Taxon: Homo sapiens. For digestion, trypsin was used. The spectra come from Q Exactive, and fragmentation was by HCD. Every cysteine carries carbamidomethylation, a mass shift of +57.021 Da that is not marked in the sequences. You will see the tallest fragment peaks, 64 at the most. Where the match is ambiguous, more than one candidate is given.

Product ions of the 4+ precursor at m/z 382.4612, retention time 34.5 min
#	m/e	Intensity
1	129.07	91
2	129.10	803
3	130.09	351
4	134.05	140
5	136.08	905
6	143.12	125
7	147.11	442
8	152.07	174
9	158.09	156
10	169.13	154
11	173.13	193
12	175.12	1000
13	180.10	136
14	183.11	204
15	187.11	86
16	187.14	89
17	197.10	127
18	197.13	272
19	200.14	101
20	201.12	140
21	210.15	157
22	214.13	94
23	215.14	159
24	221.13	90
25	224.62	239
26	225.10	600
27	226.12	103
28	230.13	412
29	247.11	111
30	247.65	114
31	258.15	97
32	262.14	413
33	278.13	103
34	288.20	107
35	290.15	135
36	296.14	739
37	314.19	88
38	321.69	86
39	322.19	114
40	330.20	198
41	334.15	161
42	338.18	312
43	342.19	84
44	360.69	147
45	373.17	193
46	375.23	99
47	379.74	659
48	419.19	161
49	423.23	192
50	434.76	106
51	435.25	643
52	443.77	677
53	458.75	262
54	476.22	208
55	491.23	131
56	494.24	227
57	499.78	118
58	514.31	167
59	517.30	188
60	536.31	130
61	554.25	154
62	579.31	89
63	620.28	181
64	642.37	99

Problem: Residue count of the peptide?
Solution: 13 residues long.

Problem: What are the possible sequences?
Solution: {"SHAPTFQVQSIRR": "almost certain, 99%"}

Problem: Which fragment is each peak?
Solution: 175.12 = y1, 296.14 = b3, 443.77 = y7²⁺, 379.74 = y6²⁺, 435.25 = y7-NH3²⁺, 225.10 = b2, 494.24 = b5, 476.22 = b5-H2O, 330.20 = y5²⁺, 517.30 = y8²⁺, 514.31 = y4-NH3, 158.09 = y1-NH3, 197.10 = a2, 434.76 = y7-H2O²⁺, 278.13 = b3-H2O, 642.37 = y5-NH3, 314.19 = y2-NH3, 321.69 = y5-NH3²⁺

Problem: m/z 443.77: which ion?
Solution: The signal at m/z 443.77 corresponds to y7²⁺, namely the last 7 residues (QVQSIRR), charge 2+.

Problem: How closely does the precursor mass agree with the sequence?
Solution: Theoretical m/z 382.4601; mass error +2.8 ppm.

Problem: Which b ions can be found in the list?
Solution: b2, b3 and b5.

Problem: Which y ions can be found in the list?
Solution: y1, y5, y6, y7 and y8.